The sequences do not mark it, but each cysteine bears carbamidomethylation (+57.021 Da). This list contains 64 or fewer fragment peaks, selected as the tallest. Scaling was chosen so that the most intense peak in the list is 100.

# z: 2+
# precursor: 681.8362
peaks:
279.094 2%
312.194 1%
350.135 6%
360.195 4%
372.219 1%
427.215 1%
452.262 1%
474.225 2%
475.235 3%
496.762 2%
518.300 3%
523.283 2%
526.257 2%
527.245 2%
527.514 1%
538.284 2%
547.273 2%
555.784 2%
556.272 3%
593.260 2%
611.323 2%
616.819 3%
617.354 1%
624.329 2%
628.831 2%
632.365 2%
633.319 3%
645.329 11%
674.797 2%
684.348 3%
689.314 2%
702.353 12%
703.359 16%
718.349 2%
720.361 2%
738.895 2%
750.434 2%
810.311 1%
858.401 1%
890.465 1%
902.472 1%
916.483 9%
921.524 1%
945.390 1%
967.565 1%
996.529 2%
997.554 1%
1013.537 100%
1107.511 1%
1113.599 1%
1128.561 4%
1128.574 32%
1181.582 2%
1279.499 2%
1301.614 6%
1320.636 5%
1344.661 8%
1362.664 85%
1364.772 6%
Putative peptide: AYDPK[hydroxyisobutyryl]GGLDNAR
Estimated confidence: 90%
Elemental formula: C58H91N17O21; Monoisotopic mass: 1361.6575 Da; Error: +0.2 ppm; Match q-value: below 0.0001; Protein's organism: Mus musculus; Neutral mass: 1361.658 Da
Identified fragments:
y3	360.195
y4	475.235
y6	645.329
y7	702.353
y8	916.483
y9	1013.537
y10	1128.561
b3	350.135
b6	718.349
y7-H2O	684.348
y9-NH3	996.529
y10-H2O++	555.784
y10-NH3++	556.272
precursor	1362.664
internal PK[hydroxyisobutyryl]	312.194
internal DPK[hydroxyisobutyryl]	427.215

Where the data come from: Sample from Mus musculus. Sample conditions: material: kidney. The protease used was trypsin. Mass spectrometer used: timsTOF Pro. Processing: isotope clusters collapsed and converted to charge 1; other peaks left as measured.